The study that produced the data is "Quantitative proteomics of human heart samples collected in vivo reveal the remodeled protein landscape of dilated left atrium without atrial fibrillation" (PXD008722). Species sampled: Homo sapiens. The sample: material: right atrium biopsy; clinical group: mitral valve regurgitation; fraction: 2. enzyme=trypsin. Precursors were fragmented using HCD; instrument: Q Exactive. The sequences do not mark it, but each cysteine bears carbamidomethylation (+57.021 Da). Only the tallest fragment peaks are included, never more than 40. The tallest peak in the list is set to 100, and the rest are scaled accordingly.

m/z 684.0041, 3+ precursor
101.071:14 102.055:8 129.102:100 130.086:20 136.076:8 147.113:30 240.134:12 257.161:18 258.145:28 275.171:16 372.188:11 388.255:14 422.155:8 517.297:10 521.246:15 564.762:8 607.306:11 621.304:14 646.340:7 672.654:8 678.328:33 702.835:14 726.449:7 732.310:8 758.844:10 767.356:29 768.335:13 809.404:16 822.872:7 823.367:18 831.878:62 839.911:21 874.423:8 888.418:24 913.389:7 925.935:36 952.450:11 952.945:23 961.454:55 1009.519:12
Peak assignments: {"y1 +K": 147.113, "y2 +Q": 275.171, "y3 +L": 388.255, "y4 +E": 517.297, "y5 +E": 646.340, "y6 +Y": 809.404, "y8 +SI": 1009.519, "y13++": 839.911, "y15++ +GD": 925.935, "y16++ +A": 961.454, "b3 +KAG": 257.161, "b4 +D": 372.188, "b9++": 521.246, "b10++ +S": 564.762, "b11++ +I": 621.304, "b12++ +Y": 702.835, "b13++ +E": 767.356, "b14++ +E": 831.878, "b15++ +L": 888.418, "b16++ +Q": 952.450, "y1-H2O": 129.102, "y1-NH3": 130.086, "y2-NH3": 258.145, "y16-NH3++": 952.945, "b3-NH3": 240.134, "b13-NH3++": 758.844, "b14-H2O++": 822.872, "b14-NH3++": 823.367, "prec-NH3+++": 678.328, "YEE internal": 422.155, "immonium Q": 101.071, "immonium E": 102.055, "immonium Y": 136.076}
Putative peptide: KAGDFHRNDSIYEELQK, 0.99
Modifications: none; Theoretical neutral mass: 2048.9916 Da; Bonds covered: 12 of 16; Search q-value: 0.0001; Species: Homo sapiens; Neutral mass: 2048.990 Da